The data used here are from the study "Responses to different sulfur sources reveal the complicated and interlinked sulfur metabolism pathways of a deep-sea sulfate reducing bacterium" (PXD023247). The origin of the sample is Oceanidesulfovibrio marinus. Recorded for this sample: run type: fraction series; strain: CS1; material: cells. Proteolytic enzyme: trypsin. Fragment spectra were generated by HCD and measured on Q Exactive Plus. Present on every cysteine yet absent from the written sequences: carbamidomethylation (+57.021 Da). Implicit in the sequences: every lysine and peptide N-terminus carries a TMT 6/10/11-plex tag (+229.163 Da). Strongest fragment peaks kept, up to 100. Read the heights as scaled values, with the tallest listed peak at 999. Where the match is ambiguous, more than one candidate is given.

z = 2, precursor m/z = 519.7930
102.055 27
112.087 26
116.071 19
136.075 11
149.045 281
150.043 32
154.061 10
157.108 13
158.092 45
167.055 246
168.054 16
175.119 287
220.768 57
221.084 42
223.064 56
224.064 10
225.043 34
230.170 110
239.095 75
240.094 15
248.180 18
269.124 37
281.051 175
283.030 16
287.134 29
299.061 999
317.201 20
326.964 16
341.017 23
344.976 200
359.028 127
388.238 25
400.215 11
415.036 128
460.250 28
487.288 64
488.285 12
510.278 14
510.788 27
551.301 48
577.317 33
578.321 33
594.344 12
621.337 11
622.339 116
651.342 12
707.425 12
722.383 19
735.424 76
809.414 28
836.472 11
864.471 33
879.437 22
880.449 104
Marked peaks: immonium E (102.055), immonium R-NH3 (112.087), immonium Y (136.075), y1-H2O (157.108), y1-NH3 (158.092), y1 (175.119), cleaved tag (230.170), y2-NH3 (287.134), b1 (317.201), b2 (388.238), y3-NH3 (400.215), y4 (488.285), precursor-H2O^2+ (510.788), b3 (551.301), a4 (594.344), b4 (622.339), y5 (651.342), a5 (707.425), y6 (722.383), b5 (735.424), a6 (836.472), b6 (864.471)
Call: SAYALER
Reliability: 99%
Mods: only the fixed ones | Chemical formula: C43[13C]4H76N11[15N]O14 | Calculated monoisotopic mass: 1037.5708 Da | Share of listed intensity explained: 25% | Cleavages seen: 6 of 6 | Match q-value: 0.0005 | Species: Oceanidesulfovibrio marinus | Neutral mass: 1037.571 Da